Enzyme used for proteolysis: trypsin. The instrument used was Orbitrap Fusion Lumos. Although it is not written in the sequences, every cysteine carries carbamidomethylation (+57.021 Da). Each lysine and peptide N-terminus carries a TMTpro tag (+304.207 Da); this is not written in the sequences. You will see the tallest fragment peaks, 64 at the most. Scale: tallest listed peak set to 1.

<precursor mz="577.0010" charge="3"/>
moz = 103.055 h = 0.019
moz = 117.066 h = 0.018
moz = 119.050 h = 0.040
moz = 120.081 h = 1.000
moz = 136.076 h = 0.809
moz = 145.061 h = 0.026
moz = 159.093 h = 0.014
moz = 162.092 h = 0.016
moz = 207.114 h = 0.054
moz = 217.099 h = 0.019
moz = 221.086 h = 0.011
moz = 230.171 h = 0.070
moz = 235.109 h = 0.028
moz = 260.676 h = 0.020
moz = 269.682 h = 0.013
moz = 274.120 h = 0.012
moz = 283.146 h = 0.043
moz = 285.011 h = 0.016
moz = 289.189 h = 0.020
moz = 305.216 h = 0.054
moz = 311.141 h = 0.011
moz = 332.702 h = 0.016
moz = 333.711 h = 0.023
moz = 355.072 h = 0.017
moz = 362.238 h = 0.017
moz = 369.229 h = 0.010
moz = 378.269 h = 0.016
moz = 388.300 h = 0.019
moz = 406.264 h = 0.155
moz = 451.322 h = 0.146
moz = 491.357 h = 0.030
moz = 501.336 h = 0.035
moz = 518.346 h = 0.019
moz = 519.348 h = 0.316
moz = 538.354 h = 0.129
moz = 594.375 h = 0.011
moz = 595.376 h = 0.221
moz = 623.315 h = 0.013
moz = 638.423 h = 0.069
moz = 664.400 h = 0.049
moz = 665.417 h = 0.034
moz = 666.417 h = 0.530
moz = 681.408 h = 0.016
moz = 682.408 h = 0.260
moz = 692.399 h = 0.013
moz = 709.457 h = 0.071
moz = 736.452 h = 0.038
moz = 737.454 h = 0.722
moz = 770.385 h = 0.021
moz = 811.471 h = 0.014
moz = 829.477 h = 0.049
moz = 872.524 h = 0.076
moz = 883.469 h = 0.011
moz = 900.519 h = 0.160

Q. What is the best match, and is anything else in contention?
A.
1) TIFAYFSGSK	confident

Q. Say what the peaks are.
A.
ion	m/z
internal SG-CO	117.066
imm. F	120.081
imm. Y	136.076
internal SG	145.061
internal AY-CO	207.114
internal AY	235.109
y2-H2O(2+)	260.676
y2(2+)	269.682
internal YF-CO	283.146
y3-H2O(2+)	289.189
intact tag	305.216
internal YF	311.141
y4-H2O(2+)	332.702
a1	378.269
b1	406.264
y1	451.322
a2	491.357
b2-H2O	501.336
b2	519.348
y2	538.354
y3	595.376
a3	638.423
y4-H2O	664.400
b3	666.417
y4	682.408
a4	709.457
b4	737.454
y5-H2O	811.471
y5	829.477
a5	872.524
b5	900.519

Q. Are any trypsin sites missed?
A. Missed cleavages: none.

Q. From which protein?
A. Thioredoxin domain-containing protein 17 (Txndc17, Q9CQM5), residues 26 to 35.

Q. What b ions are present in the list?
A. b1, b2, b3, b4 and b5.

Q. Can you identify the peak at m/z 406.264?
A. m/z 406.264 represents b1, namely the first residue (T), charge 1+.